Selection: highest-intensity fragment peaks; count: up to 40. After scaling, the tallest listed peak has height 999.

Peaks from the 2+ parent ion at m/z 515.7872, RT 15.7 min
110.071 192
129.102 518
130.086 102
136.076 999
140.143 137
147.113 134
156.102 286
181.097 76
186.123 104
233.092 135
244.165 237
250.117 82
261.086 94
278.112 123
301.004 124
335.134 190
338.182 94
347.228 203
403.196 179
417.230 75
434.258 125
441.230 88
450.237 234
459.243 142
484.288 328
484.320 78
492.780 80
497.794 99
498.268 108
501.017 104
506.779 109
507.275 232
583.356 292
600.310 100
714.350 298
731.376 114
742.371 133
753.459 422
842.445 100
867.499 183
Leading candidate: YNGLVHK[Lactyl]K (90%)
Modifications: lactylation on K7
Mass error: -0.9 ppm
Explained intensity: 59%
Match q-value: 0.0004
Residues the ladder does not order: none
Fragment annotation: {"y1": 147.113, "y2": 347.228, "y3": 484.288, "y4": 583.356, "y6": 753.459, "y7": 867.499, "y7^2+": 434.258, "b2": 278.112, "b3": 335.134, "y1-18": 129.102, "y1-17": 130.086, "b2-17": 261.086, "a2": 250.117, "p-18^2+": 506.779, "p-17^2+": 507.275, "internal HK[Lactyl]": 338.182, "imm. H": 110.071, "imm. Y": 136.076}

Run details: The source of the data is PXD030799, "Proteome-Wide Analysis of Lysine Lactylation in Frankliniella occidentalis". The biological source of the sample is Frankliniella sp. BIOUG14947-G11. Survey of lysine lactylation across the proteome of the western flower thrips, a vector of plant viruses. Whole thrips proteins were digested and lactylated peptides were enriched with an anti-lactyllysine antibody; there are no experimental groups. Experimental condition: material: whole insect; extract: anti-lactyllysine immunoaffinity enrichment. Digestion of the proteins employed trypsin. Fragmentation: HCD; instrument: Q Exactive HF.